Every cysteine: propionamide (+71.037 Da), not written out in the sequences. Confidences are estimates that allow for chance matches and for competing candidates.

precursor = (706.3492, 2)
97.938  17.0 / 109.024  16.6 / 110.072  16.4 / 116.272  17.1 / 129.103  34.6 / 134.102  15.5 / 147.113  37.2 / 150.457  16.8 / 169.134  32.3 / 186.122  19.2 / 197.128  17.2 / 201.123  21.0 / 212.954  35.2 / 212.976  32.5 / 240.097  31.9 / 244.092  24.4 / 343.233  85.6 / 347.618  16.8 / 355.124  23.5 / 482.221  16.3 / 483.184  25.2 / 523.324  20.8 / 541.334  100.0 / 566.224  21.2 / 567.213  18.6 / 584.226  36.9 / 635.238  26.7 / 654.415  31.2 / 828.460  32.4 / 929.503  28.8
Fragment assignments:
y1: 147.113
y3: 343.233
y5: 541.334
y6: 654.415
y7: 828.460
y8: 929.503
b2: 240.097
b3: 355.124
b4: 483.184
b5: 584.226
y1-H2O: 129.103
y5-H2O: 523.324
b5-H2O: 566.224
internal PV-CO: 169.134
internal PV: 197.128
internal QD: 244.092
Ranking:
  [Gln->pyro-Glu]-QQDQTCIPTPVK (almost certain, 99%)
Chemical formula: C60H98N16O21S
Monoisotopic mass: 1410.6813 Da
Mass error: +1.8 ppm
Intensity explained: 67%
Bonds covered: 8 of 11
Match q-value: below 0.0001
Protein's organism: Bos taurus
Observed mass: 1410.684 Da

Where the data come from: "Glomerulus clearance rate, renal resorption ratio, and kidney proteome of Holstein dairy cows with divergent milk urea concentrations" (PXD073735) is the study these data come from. Sample: Bos taurus. Experimental condition: strain: German Holstein; material: kidney cortex and medulla; medium: total mixed ration, 15% crude protein. Proteins were subjected to digestion with trypsin. Acquisition was done on Q Exactive HF.